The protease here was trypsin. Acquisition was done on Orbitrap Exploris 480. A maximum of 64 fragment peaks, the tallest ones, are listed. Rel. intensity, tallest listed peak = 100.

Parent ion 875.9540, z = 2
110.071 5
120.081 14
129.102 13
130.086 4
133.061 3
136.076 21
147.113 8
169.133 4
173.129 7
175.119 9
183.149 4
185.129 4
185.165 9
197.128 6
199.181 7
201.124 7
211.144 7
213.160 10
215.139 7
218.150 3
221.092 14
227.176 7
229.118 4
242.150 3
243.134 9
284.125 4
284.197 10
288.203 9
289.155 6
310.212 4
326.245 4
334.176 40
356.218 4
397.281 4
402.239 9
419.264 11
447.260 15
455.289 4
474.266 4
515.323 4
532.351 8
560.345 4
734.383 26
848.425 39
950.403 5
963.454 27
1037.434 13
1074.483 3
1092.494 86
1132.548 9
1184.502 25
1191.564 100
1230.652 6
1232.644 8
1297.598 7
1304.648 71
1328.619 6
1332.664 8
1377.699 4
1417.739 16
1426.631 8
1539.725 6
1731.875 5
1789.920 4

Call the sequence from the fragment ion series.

The precursor ion (m/z 875.9540, charge 2+) has a neutral mass of 1749.893 Da.

y ladder (C-terminus first), start = water + proton (19.018):
y1 175.119: +156.101 = R
y2 288.203: +113.084 = L/I
y(n) 474.266: +186.063 = a gap (could be W, or A + D, or E + G, in either order)
y(n) 734.383: +260.117 = a gap (could be L/I + M(+15.99), or P + Y, in either order)
y(n) 848.425: +114.042 = N
y(n) 963.454: +115.029 = D
y(n) 1092.494: +129.040 = E
y(n) 1191.564: +99.070 = V
y(n) 1304.648: +113.084 = L/I
y(n) 1417.739: +113.091 = L/I
From: last y ion; to: whole peptide (MH+); difference: 333.16 = a gap (could be F + W, in either order)

b series, read from the N-terminus, beginning at a proton (1.007):
b2 221.092: +220.085 = a gap (could be G + Y, in either order)
b3 334.176: +113.084 = L/I
b4 447.260: +113.084 = L/I
b5 560.345: +113.085 = L/I

These steps get as far as <220.085>LLLVEDN<260.117><186.063>LR, leaving the gaps open. I and L are not distinguished.

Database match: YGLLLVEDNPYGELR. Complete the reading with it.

Gap 220.085 -> YG (220.085)
Gap 260.117 -> PY (260.116)
Gap 186.063 -> GE (186.064)
Peptide mass: 1749.894 Da (calculated).

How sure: confident, 99%
Explained peaks:
m/z 136.076: immonium Y
m/z 175.119: y1
m/z 199.181: int. LL-CO
m/z 201.124: int. VE-CO
m/z 215.139: int. EL-CO
m/z 221.092: b2
m/z 227.176: int. LL
m/z 229.118: int. VE
m/z 243.134: int. EL
m/z 284.197: int. GLL
m/z 288.203: y2
m/z 334.176: b3
m/z 397.281: int. GLLL
m/z 419.264: a4
m/z 447.260: b4
m/z 474.266: y4
m/z 532.351: a5
m/z 560.345: b5
m/z 734.383: y6
m/z 848.425: y7
m/z 963.454: y8
m/z 1074.483: y9-H2O
m/z 1092.494: y9
m/z 1191.564: y10
m/z 1304.648: y11
m/z 1417.739: y12
Likely interfering peptide: VILEIFSEDDSELSR (2+, m/z 876.44): b2 213.160, b3 326.245, b4 455.289, y8 950.403, y9 1037.434, y10 1184.502, y11 1297.598, y12 1426.631, y13 1539.725